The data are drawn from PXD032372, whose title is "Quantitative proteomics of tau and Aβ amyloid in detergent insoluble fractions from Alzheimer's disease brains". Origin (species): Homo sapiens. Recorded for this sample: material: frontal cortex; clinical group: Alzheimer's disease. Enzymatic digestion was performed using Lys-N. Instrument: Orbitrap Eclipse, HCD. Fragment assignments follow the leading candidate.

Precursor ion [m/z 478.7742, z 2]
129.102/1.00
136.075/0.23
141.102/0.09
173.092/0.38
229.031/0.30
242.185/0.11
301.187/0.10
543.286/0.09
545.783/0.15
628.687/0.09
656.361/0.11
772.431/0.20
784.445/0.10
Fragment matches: 173.092 y(2) +GP, 301.187 y(3) +K, 242.185 b(2) +KL, 543.286 b(5) +EGD, 656.361 b(6) +L, 784.445 b(7) +K
Peptide: KLEGDLKGP
Confidence: 50%
Runners-up: KIEGDLKGP [50%]
I/L variants: identical fragment masses.